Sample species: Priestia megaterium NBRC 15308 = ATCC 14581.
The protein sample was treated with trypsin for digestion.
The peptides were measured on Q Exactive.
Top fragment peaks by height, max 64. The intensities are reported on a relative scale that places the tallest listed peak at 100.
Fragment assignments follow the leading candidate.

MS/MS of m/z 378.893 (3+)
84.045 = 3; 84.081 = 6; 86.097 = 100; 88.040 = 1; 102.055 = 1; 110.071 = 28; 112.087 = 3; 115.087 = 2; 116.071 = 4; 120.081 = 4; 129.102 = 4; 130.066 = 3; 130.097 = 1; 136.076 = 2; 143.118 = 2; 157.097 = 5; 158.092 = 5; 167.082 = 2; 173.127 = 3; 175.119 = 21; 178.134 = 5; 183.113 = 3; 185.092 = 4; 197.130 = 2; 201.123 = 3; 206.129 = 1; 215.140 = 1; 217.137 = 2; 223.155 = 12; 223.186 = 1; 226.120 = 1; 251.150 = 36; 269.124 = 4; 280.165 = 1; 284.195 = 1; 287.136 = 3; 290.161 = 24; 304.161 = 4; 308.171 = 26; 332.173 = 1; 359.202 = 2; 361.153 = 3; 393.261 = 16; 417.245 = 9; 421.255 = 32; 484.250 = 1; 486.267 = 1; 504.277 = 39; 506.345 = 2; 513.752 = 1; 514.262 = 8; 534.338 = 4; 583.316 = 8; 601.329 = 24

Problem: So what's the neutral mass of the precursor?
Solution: The calculation (m/z − 1.00728) × 3 returns 1133.657 Da.

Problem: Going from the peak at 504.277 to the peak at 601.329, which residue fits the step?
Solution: Gap: 97.052 | Match: proline (P) | Residue mass: 97.053

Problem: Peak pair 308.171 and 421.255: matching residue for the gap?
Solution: The spacing of 113.084 matches leucine or isoleucine (L/I), whose residue mass is 113.084.

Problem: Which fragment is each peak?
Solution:
- 175.119: y1+ +R
- 304.161: y2+ +E
- 417.245: y3+ +I
- 504.277: y4+ +S
- 601.329: y5+ +P
- 251.150: b2+ +HL
- 308.171: b3+ +G
- 421.255: b4+ +L
- 534.338: b5+ +I
- 158.092: y1-NH3+
- 287.136: y2-NH3+
- 486.267: y4-H2O+
- 583.316: y5-H2O+
- 290.161: b3-H2O+
- 223.155: a2+
- 393.261: a4+
- 506.345: a5+
- 157.097: internal PS-CO
- 167.082: internal PS-H2O
- 173.127: internal SI-CO
- 183.113: internal SI-H2O
- 185.092: internal PS
- 201.123: internal SI
- 284.195: internal LGL
- 84.045: immonium E-H2O
- 86.097: immonium L/I
- 102.055: immonium E
- 110.071: immonium H
- 112.087: immonium R-NH3

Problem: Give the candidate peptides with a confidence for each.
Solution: HLGLIPSIER
Est. probability: 99%
Other candidates: none

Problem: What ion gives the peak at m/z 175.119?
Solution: The ion y1+ accounts for m/z 175.119: the last residue (R), charge 1+.

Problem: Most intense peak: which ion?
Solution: The peak at m/z 86.097 comes from immonium L/I, that is, the immonium ion of leucine or isoleucine.